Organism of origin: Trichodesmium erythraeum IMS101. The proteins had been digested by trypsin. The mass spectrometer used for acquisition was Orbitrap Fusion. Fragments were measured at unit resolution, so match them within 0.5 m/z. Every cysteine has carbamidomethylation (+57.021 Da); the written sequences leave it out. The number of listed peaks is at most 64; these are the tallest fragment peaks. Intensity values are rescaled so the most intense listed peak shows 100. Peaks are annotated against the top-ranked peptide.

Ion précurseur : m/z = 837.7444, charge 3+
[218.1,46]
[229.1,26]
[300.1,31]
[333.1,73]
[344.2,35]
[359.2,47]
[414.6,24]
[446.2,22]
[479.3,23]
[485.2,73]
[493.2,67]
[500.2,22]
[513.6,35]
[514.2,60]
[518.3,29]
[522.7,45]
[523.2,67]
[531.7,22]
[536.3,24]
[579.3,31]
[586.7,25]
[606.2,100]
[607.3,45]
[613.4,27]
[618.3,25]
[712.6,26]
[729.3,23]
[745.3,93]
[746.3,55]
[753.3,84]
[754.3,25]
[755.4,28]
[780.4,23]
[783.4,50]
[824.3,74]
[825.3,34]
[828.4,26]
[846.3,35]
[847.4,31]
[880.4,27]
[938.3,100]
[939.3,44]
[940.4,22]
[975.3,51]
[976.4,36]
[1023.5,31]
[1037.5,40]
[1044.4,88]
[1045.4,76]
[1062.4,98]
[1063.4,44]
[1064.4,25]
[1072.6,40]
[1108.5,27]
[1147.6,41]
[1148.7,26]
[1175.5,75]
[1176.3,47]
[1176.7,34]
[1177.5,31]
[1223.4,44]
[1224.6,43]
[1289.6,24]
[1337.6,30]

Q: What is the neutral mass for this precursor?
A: 2510.211 Da, calculated as (m/z − 1.00728) × 3.

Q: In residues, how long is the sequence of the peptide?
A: 22 residues.

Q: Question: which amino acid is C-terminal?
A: Lysine (K)

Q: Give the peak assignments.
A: 218.1 -> y2+ | 333.1 -> y3+ | 493.2 -> y4+ | 606.2 -> y5+ | 753.3 -> y6+ | 824.3 -> y7+ | 938.3 -> y8+ | 1037.5 -> y9+ | 1108.5 -> y10+ | 1223.4 -> y11+ | 485.2 -> b4+ | 745.3 -> b6+ | 846.3 -> b7+ | 975.3 -> b8+ | 1062.4 -> b9+ | 531.7 -> b9++ | 1175.5 -> b10+ | 1147.6 -> b20++ | 1044.4 -> b9-H2O+ | 729.3 -> b13-NH3++ or b13-H2O++ | 607.3 -> y5+ iso1 | 746.3 -> b6+ iso1 | 754.3 -> y6+ iso1 | 825.3 -> y7+ iso1 | 939.3 -> y8+ iso1 | 976.4 -> b8+ iso1 | 1063.4 -> b9+ iso1 | 1176.3 -> b10+ iso1 | 1224.6 -> y11+ iso1

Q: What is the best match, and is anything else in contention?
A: DRVNPYTESLIDAVNAFICDAK (99%)

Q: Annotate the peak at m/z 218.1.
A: m/z 218.1, ion y2+, the last 2 residues (AK), charge 1+.

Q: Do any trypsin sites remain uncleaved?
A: Yes, 1: after R2.

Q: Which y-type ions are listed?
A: y2, y3, y4, y5, y6, y7, y8, y9, y10 and y11.

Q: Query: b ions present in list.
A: b4, b6, b7, b8, b9, b10 and b20.